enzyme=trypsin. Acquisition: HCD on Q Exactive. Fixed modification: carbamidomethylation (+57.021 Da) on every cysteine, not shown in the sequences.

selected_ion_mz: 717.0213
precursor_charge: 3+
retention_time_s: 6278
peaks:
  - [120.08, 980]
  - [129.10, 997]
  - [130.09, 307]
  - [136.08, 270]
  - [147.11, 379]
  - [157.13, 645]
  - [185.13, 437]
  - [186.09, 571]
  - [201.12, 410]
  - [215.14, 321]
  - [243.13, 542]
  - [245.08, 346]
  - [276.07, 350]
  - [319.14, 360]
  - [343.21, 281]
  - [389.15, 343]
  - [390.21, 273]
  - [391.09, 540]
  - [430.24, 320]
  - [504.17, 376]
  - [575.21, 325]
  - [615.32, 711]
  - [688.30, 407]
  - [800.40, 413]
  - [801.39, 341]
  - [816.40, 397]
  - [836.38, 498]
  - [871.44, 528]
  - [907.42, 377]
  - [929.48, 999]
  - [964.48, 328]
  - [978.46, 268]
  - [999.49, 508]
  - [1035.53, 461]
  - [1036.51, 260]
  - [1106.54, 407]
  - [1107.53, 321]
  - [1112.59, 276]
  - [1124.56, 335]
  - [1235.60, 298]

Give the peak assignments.
129.10 -> y1-H2O; 157.13 -> a2; 391.09 -> int. DCD; 1035.53 -> y9; 185.13 -> b2; 688.30 -> b6; 1106.54 -> y10; 147.11 -> y1; 504.17 -> int. DCDL; 389.15 -> int. CDL; 801.39 -> b7; 964.48 -> y8; 575.21 -> b5; 130.09 -> y1-NH3; 1235.60 -> y11

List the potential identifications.
LADCDLIIEAASEDMNIKK (0.99)

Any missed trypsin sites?
Cleavage did not occur after K18; the total is 1.

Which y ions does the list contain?
y1, y8, y9, y10 and y11.